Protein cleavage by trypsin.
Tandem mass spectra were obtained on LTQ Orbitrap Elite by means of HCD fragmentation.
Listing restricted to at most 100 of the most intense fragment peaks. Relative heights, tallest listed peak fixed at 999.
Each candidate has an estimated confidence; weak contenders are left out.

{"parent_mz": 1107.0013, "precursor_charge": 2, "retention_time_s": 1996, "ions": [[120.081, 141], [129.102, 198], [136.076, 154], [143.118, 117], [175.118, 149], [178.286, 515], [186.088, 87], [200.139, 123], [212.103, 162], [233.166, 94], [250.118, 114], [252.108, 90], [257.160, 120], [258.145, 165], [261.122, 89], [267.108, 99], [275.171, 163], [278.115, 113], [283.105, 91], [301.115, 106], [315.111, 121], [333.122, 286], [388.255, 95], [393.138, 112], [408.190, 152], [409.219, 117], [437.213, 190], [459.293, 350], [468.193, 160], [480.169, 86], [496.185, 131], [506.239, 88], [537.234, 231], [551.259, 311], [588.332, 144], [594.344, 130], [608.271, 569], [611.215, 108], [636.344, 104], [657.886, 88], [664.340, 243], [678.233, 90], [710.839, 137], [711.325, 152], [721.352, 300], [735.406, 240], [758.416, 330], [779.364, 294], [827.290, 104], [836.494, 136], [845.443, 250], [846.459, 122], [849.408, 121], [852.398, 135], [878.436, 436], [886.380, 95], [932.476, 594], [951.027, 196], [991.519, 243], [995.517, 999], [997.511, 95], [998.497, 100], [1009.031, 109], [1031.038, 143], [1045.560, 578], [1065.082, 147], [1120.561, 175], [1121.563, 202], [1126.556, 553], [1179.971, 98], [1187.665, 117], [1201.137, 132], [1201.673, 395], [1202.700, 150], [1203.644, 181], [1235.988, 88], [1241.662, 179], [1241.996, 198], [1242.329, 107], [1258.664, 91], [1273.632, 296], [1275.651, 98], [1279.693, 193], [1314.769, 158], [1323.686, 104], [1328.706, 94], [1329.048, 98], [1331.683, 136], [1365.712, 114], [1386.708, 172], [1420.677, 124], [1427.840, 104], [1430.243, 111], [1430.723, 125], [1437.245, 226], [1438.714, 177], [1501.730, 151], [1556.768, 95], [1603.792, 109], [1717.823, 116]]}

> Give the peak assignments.
275.171	y2
388.255	y3
459.293	y4
588.332	y5
735.406	y6
995.517	y8
1126.556	y9
1273.632	y10
1386.708	y11
1501.730	y12
1717.823	y14
333.122	b3
496.185	b4
611.215	b5
827.290	b7
129.102	y1-H2O
257.160	y2-H2O
258.145	y2-NH3
315.111	b3-H2O
468.193	a4
393.138	internal-NYD
408.190	internal-PYF
480.169	internal-SNYD
537.234	internal-PYFE
608.271	internal-PYFEA
721.352	internal-PYFEAI
120.081	Imm-F
136.076	Imm-Y

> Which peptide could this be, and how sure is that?
MSNYDTDLFMPYFEAIQK
Conf.: very strong

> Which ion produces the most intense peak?
mz=995.517; ion=y8; description=the last 8 residues (PYFEAIQK), charge 1+